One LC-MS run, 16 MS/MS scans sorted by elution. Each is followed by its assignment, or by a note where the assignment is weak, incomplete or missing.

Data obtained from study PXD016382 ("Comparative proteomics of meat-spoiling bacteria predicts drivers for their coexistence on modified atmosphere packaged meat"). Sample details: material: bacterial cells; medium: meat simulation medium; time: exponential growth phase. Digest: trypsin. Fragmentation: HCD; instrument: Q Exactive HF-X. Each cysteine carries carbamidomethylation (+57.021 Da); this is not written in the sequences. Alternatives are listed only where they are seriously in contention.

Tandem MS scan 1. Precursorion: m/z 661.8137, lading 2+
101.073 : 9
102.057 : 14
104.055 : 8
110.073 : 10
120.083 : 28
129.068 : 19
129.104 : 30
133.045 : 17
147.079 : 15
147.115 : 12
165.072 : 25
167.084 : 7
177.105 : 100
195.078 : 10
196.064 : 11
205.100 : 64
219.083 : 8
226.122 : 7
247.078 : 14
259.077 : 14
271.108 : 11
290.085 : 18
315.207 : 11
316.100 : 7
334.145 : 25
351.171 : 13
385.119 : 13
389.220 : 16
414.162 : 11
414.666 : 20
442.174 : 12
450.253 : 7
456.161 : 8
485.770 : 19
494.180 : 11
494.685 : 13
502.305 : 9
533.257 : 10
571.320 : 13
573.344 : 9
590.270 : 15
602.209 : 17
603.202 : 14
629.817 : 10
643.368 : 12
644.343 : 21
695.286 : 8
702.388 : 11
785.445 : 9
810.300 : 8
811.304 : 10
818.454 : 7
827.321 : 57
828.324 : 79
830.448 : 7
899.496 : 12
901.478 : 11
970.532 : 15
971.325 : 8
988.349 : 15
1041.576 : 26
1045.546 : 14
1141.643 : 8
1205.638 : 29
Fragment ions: 147.115 is y1, 389.220 is y3, 502.305 is y4, 573.344 is y5, 702.388 is y6, 830.448 is y7, 901.478 is y8, 1045.546 is y10, 129.104 is y1-H2O, 259.077 is b2-H2O, 316.100 is b3-H2O, 102.057 is a1, 101.073 is imm. Q, 104.055 is imm. M
Putative IDs:
1) EM[+15.9949]GSAQEALNQK picked at isotope +1 - favoured

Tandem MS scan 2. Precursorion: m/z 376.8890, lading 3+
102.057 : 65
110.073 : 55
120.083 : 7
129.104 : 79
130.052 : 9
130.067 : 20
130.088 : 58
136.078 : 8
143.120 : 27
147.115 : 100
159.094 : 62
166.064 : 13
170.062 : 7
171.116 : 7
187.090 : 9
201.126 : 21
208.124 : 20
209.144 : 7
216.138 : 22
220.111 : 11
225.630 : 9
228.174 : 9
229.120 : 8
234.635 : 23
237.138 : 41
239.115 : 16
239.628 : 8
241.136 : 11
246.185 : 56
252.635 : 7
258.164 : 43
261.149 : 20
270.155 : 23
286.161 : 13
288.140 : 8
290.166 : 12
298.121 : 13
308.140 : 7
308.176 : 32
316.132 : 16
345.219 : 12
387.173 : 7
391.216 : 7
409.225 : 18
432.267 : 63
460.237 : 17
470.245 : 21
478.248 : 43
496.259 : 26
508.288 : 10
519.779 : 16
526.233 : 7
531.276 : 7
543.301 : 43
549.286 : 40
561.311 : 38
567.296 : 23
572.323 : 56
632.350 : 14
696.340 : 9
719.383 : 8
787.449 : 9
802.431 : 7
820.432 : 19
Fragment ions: 572.323 is y5, 787.449 is y7, 508.288 is y9²⁺, 229.120 is b2, 201.126 is a2
Putative IDs:
1) IDISKPVNSR - favoured

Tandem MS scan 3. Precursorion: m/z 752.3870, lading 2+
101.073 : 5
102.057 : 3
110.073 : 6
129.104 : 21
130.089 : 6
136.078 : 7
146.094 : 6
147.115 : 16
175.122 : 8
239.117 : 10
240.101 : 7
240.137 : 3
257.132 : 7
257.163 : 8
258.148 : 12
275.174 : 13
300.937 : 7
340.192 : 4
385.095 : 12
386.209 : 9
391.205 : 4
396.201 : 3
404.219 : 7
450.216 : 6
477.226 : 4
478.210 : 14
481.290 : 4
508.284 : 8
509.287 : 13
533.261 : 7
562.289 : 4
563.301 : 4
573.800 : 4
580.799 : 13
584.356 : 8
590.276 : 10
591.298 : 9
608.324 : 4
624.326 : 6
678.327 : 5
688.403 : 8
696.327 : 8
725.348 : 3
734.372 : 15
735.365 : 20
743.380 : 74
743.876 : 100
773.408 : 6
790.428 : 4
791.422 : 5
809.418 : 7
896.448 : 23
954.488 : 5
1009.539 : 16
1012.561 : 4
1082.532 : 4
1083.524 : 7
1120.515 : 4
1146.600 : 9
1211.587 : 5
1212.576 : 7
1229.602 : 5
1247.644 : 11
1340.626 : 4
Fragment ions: 147.115 is y1, 275.174 is y2, 404.219 is y3, 533.261 is y4, 696.327 is y5, 809.418 is y6, 896.448 is y7, 1009.539 is y8, 1146.600 is y9, 573.800 is y9²⁺, 1247.644 is y10, 624.326 is y10²⁺, 257.132 is b2, 608.324 is b5, 1229.602 is b10, 129.104 is y1-H2O, 130.089 is y1-NH3, 257.163 is y2-H2O, 258.148 is y2-NH3, 386.209 is y3-H2O, 396.201 is y6-H2O²⁺, 239.117 is b2-H2O, 240.101 is b2-NH3, 477.226 is b4-H2O, 478.210 is b4-NH3, 591.298 is b5-NH3, 678.327 is b6-NH3, 790.428 is b7-H2O, 791.422 is b7-NH3, 954.488 is b8-NH3, 1082.532 is b9-H2O, 1083.524 is b9-NH3, 1211.587 is b10-H2O, 1212.576 is b10-NH3, 1340.626 is b11-NH3, 101.073 is a1, 743.380 is precursor-H2O²⁺, 743.876 is precursor-NH3²⁺, 102.057 is imm. E, 110.073 is imm. H, 136.078 is imm. Y
Putative IDs:
1) QQTHLSLYEEQK - secure
Error: +15.2 ppm | Bond coverage: 10 of 11

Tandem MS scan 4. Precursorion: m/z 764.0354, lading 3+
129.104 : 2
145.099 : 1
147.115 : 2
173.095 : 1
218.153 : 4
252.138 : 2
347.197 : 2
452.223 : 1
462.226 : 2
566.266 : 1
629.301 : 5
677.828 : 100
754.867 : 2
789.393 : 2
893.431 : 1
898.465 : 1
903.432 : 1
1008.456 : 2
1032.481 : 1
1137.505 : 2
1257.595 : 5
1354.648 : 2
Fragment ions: 147.115 is y1, 898.465 is y8, 1008.456 is y20-NH3²⁺
Putative IDs:
1) EKAETSEATTGASETSYTALDK - uncertain

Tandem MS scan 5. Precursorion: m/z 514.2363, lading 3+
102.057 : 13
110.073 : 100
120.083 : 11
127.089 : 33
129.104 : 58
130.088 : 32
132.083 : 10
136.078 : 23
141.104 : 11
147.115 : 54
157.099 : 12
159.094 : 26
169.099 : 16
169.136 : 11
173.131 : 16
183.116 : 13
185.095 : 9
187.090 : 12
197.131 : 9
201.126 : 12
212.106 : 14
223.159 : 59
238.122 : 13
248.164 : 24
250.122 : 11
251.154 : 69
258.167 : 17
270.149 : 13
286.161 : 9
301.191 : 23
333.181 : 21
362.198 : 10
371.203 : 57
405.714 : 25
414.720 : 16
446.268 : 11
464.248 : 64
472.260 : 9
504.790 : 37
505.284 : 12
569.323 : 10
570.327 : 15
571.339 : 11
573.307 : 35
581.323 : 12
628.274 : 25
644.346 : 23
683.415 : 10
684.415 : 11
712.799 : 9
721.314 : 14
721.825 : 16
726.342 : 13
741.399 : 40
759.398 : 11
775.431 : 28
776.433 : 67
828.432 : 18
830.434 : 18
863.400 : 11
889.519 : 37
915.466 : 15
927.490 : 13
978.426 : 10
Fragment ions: 147.115 is y1, 248.164 is y2, 726.342 is y6, 863.400 is y7, 978.426 is y8, 628.274 is y10²⁺, 721.314 is y11²⁺, 286.161 is b2, 129.104 is y1-H2O, 130.088 is y1-NH3, 712.799 is y11-NH3²⁺, 258.167 is a2, 102.057 is imm. E, 110.073 is imm. H, 136.078 is imm. Y, 159.094 is imm. W
Putative IDs:
1) VWNYDHGYEETK - secure
Error: +15.6 ppm | Bond coverage: 7 of 11

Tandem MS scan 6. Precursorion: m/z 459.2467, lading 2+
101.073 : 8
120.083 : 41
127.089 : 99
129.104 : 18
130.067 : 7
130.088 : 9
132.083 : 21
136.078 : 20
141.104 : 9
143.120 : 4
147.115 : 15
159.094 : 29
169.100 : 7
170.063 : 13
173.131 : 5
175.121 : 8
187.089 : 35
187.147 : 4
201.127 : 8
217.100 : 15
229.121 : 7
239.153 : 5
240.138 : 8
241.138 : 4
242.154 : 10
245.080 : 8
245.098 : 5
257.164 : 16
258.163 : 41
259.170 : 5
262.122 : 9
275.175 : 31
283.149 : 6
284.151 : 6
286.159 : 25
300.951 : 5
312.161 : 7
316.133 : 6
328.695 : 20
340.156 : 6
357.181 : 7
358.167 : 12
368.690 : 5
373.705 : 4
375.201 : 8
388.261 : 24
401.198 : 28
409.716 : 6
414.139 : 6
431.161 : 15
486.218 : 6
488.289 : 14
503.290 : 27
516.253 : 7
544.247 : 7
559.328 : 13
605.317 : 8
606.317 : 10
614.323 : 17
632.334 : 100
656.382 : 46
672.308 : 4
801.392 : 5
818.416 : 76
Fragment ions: 147.115 is y1, 275.175 is y2, 388.261 is y3, 503.290 is y4, 632.334 is y5, 818.416 is y6, 409.716 is y6²⁺, 286.159 is b2, 129.104 is y1-H2O, 130.088 is y1-NH3, 257.164 is y2-H2O, 614.323 is y5-H2O, 801.392 is y6-NH3, 401.198 is y6-NH3²⁺, 258.163 is a2, 201.127 is int(DI-CO), 229.121 is int(DI), 242.154 is int(IQ), 245.080 is int(ED), 316.133 is int(WE), 340.156 is int(EDI-H2O), 357.181 is int(DIQ), 358.167 is int(EDI), 431.161 is int(WED), 544.247 is int(WEDI), 101.073 is imm. Q, 159.094 is imm. W
Putative IDs:
1) VWEDIQK - secure
Error: +14.6 ppm | Bond coverage: 6 of 6
Likely also present: FNPALAER [z=2] - 175.121 is y1, 262.122 is b2, 375.201 is y3, 488.289 is y4, 559.328 is y5, 656.382 is y6

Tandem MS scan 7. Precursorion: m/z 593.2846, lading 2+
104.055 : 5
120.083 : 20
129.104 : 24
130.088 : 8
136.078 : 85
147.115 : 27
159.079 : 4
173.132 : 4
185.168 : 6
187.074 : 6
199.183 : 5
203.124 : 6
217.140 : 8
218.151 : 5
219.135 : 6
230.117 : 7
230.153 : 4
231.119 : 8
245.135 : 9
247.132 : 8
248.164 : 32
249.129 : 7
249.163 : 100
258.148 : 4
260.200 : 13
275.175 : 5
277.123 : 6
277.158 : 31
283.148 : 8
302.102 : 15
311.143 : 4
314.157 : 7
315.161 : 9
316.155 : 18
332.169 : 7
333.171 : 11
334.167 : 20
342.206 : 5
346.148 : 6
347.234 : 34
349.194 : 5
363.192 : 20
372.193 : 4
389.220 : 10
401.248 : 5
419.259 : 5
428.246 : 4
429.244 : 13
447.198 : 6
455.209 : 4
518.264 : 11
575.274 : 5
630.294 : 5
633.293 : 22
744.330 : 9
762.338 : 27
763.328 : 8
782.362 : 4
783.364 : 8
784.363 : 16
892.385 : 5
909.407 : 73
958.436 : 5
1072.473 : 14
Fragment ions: 147.115 is y1, 275.175 is y2, 389.220 is y3, 518.264 is y4, 633.293 is y5, 762.338 is y6, 909.407 is y7, 455.209 is y7²⁺, 1072.473 is y8, 277.158 is b2, 129.104 is y1-H2O, 130.088 is y1-NH3, 258.148 is y2-NH3, 372.193 is y3-NH3, 744.330 is y6-H2O, 892.385 is y7-NH3, 249.163 is a2, 249.129 is int(FE-CO), 277.123 is int(FE), 283.148 is int(YF-CO), 311.143 is int(YF), 120.083 is imm. F, 136.078 is imm. Y
Putative IDs:
1) LYFEDENQK - secure
Error: +16.6 ppm | Bond coverage: 8 of 8

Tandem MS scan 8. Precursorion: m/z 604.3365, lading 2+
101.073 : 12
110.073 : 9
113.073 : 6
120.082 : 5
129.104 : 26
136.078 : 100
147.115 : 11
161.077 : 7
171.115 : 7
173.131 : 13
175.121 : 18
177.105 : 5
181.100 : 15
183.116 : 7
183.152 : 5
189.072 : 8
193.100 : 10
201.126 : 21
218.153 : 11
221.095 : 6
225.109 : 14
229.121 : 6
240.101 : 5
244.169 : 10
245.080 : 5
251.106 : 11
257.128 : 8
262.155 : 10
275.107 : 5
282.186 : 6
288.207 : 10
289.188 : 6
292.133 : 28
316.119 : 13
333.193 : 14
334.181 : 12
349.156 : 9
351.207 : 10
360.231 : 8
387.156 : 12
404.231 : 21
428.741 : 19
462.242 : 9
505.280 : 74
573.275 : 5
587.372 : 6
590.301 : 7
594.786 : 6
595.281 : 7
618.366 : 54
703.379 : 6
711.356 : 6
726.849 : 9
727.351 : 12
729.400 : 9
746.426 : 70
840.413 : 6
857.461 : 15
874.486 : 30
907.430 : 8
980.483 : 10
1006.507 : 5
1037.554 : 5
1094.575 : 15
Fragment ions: 175.121 is y1, 262.155 is y2, 333.193 is y3, 404.231 is y4, 505.280 is y5, 618.366 is y6, 746.426 is y7, 874.486 is y8, 1037.554 is y9, 1094.575 is y10, 171.115 is b2, 334.181 is b3, 462.242 is b4, 590.301 is b5, 729.400 is y7-NH3, 428.741 is y8-H2O²⁺, 573.275 is b5-NH3, 857.461 is b8-H2O, 193.100 is int(GY-CO), 221.095 is int(GY), 257.128 is int(QQ), 292.133 is int(YQ), 349.156 is int(GYQ), 101.073 is imm. Q, 136.078 is imm. Y
Putative IDs:
1) LGYQQITAASR - secure
Error: +18.8 ppm | Bond coverage: 10 of 10

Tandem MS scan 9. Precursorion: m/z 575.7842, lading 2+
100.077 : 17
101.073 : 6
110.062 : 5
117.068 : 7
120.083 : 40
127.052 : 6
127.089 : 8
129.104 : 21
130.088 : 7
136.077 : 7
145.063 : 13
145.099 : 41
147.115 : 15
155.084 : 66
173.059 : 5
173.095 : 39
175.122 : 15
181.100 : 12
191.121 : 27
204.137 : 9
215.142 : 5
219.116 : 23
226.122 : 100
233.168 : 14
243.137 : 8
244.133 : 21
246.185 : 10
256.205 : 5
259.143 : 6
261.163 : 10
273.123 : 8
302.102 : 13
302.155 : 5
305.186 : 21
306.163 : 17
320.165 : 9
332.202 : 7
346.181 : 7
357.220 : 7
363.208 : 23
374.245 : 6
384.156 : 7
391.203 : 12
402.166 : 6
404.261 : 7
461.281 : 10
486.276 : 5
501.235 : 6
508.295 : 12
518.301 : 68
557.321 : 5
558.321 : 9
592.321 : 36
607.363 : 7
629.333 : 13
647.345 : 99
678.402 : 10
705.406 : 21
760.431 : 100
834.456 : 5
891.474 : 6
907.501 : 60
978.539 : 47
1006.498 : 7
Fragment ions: 175.122 is y1, 508.295 is y4, 607.363 is y5, 678.402 is y6, 136.077 is imm. Y
Putative IDs:
1) DNGGEAVGLYR - probable
Error: +10.8 ppm | Bond coverage: 4 of 10

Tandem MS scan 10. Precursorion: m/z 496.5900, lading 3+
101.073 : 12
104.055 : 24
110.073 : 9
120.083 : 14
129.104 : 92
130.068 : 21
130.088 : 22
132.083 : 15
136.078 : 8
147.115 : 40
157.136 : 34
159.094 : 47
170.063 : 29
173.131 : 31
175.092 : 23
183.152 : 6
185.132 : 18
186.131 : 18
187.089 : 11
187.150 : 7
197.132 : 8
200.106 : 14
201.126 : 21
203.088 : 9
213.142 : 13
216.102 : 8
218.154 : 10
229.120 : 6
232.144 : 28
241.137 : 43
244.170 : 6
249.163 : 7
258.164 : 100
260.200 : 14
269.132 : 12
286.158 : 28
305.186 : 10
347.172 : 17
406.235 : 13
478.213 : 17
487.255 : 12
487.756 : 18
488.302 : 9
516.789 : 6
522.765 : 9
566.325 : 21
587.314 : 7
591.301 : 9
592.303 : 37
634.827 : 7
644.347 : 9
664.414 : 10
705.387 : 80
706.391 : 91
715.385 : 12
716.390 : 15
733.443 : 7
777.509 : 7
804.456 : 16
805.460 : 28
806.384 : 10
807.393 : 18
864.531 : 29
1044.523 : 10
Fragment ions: 147.115 is y1, 1044.523 is y9, 522.765 is y9²⁺, 203.088 is b2, 130.088 is y1-NH3, 130.068 is y2-NH3²⁺, 634.827 is y11-NH3²⁺, 175.092 is a2, 104.055 is imm. M, 110.073 is imm. H, 120.083 is imm. F
Putative IDs:
1) MAQIADANHFIEK - probable
Error: +16.3 ppm | Bond coverage: 3 of 12

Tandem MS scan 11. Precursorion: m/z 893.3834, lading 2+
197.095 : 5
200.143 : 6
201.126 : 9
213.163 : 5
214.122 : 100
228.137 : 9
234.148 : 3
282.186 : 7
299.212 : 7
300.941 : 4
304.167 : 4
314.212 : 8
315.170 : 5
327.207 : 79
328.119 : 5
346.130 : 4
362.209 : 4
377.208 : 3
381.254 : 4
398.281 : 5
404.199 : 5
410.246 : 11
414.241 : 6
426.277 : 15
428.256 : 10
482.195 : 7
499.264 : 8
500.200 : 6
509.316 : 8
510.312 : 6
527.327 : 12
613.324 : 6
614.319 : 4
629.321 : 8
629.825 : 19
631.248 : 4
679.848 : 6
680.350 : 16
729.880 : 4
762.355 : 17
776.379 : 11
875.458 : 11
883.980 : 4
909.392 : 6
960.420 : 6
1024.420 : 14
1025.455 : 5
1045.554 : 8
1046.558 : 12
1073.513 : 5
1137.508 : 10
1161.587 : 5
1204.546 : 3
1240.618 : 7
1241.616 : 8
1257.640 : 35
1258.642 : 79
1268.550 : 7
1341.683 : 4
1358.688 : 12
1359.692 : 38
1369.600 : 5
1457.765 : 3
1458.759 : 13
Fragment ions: 304.167 is y2, 762.355 is y6, 909.392 is y7, 1024.420 is y8, 1137.508 is y9, 1268.550 is y10, 1369.600 is y11, 346.130 is b3, 960.420 is y8-CH4SO, 1073.513 is y9-CH4SO, 1204.546 is y10-CH4SO, 328.119 is b3-H2O, 631.248 is b6-H2O
Putative IDs:
1) ESEATMLDM[+15.9949]PMTEER - probable
Error: +14.3 ppm | Bond coverage: 8 of 14

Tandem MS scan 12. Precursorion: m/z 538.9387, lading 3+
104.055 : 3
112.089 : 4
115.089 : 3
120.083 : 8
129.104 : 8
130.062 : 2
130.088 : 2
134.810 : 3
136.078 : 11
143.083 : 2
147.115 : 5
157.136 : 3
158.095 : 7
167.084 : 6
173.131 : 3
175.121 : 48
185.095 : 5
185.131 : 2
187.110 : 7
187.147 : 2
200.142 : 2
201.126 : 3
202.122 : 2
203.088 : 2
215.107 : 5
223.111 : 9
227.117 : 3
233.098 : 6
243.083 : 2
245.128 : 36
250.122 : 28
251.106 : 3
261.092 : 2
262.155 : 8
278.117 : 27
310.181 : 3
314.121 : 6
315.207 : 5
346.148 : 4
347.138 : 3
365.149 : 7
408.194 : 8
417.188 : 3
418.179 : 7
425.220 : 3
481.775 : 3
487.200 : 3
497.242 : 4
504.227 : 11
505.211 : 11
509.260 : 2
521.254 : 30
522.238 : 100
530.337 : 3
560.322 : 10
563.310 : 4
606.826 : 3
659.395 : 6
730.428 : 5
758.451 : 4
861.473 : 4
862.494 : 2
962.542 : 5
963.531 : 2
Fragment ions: 147.115 is y1, 315.207 is y3, 530.337 is y5, 758.451 is y7, 962.542 is y9, 481.775 is y9²⁺, 563.310 is y10²⁺, 606.826 is y11²⁺, 261.092 is b2, 129.104 is y1-H2O, 130.088 is y1-NH3, 200.142 is y2-H2O, 201.126 is y2-NH3, 243.083 is b2-H2O, 314.121 is b3-H2O, 233.098 is a2, 104.055 is imm. M, 120.083 is imm. F, 136.078 is imm. Y
Putative IDs:
1) EMAASYGFDISKPAK - probable
Error: +11.3 ppm | Bond coverage: 8 of 14

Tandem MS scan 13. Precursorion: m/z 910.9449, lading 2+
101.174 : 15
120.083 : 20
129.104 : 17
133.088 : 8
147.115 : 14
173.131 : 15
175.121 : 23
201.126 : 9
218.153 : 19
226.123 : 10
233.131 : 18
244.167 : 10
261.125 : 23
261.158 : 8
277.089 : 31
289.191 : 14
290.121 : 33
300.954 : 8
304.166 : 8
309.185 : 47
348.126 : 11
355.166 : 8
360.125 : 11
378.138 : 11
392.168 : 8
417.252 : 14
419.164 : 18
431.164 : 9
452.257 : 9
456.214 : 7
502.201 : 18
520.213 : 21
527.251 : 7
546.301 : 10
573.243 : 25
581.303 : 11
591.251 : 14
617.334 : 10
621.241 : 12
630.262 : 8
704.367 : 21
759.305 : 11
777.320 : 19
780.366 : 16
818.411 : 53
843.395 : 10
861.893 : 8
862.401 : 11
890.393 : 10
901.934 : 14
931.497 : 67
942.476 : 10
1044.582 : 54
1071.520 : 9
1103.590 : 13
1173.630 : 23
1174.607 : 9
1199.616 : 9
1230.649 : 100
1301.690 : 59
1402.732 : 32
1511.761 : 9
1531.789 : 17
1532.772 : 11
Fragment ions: 175.121 is y1, 304.166 is y2, 417.252 is y3, 546.301 is y4, 617.334 is y5, 704.367 is y6, 818.411 is y7, 931.497 is y8, 1044.582 is y9, 1173.630 is y10, 1230.649 is y11, 1301.690 is y12, 1402.732 is y13, 1531.789 is y14, 290.121 is b3, 419.164 is b4, 520.213 is b5, 591.251 is b6, 777.320 is b8, 226.123 is b3-CH4SO, 355.166 is b4-CH4SO, 456.214 is b5-CH4SO, 502.201 is b5-H2O, 527.251 is b6-CH4SO, 573.243 is b6-H2O, 630.262 is b7-H2O, 759.305 is b8-H2O, 277.089 is int(M[+15.9949]E), 348.126 is int(AM[+15.9949]E), 360.125 is int(M[+15.9949]ET-H2O), 378.138 is int(M[+15.9949]ET)
Putative IDs:
1) AAM[+15.9949]ETAGEIINSAELER - probable
Error: +7.2 ppm | Bond coverage: 14 of 16

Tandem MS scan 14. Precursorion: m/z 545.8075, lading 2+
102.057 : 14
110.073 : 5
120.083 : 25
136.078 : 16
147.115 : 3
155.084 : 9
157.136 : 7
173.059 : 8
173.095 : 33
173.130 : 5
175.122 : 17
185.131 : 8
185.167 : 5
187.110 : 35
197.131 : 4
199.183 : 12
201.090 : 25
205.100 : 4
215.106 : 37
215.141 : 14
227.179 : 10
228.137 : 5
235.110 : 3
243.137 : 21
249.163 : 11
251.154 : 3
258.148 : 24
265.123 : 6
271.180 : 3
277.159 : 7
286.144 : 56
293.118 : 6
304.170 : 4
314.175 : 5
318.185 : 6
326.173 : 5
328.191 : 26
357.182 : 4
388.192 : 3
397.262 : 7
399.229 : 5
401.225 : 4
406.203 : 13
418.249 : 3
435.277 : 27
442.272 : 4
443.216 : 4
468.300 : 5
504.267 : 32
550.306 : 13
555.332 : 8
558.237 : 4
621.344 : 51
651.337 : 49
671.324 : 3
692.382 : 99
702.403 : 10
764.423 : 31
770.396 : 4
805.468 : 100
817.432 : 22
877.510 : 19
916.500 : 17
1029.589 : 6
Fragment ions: 175.122 is y1, 435.277 is y3, 550.306 is y4, 621.344 is y5, 692.382 is y6, 805.468 is y7, 173.059 is b2, 286.144 is b3, 399.229 is b4, 271.180 is y2-NH3, 418.249 is y3-NH3, 258.148 is a3, 157.136 is int(LA-CO), 185.131 is int(LA), 199.183 is int(IL-CO), 227.179 is int(IL), 120.083 is imm. F
Putative IDs:
1) DGILAADFLR - secure
Error: +17.0 ppm | Bond coverage: 7 of 9
Likely also present: AELEYLVDFSAHLK [z=3] - 147.115 is y1, 201.090 is b2, 314.175 is b3, 397.262 is y3, 443.216 is b4, 468.300 is y4, 555.332 is y5, 702.403 is y6, 817.432 is y7, 916.500 is y8, 1029.589 is y9

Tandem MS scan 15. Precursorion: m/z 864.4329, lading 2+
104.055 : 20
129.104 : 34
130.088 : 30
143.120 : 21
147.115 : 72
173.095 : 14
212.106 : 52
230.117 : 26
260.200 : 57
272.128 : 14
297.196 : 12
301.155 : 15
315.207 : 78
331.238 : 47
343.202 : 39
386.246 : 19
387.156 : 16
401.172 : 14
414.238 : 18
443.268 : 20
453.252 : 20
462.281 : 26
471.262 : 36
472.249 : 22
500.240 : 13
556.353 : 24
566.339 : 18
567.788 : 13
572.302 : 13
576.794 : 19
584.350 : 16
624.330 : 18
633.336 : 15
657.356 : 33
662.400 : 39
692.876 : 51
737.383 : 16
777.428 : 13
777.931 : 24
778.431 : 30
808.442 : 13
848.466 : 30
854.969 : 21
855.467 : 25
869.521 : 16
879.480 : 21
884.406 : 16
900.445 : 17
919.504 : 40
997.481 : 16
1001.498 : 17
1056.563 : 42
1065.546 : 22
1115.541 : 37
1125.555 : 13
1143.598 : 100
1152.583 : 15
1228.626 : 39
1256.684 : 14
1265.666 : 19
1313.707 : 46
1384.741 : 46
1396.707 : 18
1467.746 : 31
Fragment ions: 737.383 is y5, 900.445 is y6, 1001.498 is y7, 1115.541 is y8, 1228.626 is y9, 401.172 is b4, 500.240 is b5, 572.302 is y4-H2O, 472.249 is a5
Putative IDs:
1) LDDGVLNTYFTQWR - probable
Error: +11.4 ppm | Bond coverage: 6 of 13

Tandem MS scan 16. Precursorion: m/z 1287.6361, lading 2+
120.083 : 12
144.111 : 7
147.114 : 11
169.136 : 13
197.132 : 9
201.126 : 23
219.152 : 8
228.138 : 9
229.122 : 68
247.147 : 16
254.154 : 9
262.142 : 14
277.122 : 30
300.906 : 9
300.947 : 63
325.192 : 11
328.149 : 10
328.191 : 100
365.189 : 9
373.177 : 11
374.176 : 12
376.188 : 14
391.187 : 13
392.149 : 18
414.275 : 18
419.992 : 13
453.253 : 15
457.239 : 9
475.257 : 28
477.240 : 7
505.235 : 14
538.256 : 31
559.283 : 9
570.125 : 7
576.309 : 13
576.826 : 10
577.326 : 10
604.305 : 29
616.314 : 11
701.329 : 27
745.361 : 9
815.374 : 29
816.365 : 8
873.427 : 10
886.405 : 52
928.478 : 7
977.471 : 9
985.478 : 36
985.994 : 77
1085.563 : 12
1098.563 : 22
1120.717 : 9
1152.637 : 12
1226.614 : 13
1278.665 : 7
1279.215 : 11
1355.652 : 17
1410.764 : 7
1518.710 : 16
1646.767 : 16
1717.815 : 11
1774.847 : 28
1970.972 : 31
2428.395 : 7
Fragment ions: 147.114 is y1, 262.142 is y2, 391.187 is y3, 538.256 is y4, 701.329 is y5, 886.405 is y7, 985.478 is y8, 1098.563 is y9, 1226.614 is y10, 1355.652 is y11, 1518.710 is y12, 1646.767 is y13, 1717.815 is y14, 1774.847 is y15, 1970.972 is y17, 985.994 is y17²⁺, 229.122 is b2, 328.191 is b3, 475.257 is b4, 604.305 is b5, 928.478 is b9, 373.177 is y3-H2O, 815.374 is y13-NH3²⁺, 977.471 is y17-NH3²⁺, 457.239 is b4-H2O, 201.126 is a2, 576.309 is a5, 169.136 is int(PV-CO), 197.132 is int(PV), 219.152 is int(VF-CO), 228.138 is int(VGA), 247.147 is int(VF), 254.154 is int(PVG), 277.122 is int(FE), 325.192 is int(PVGA), 374.176 is int(FEP), 376.188 is int(VFE), 392.149 is int(FED), 453.253 is int(PVGAQ), 616.314 is int(PVGAQY), 120.083 is imm. F
Putative IDs:
1) DLVFEPVGAQYEQIVANYFEDK - probable
Error: +9.7 ppm | Bond coverage: 18 of 21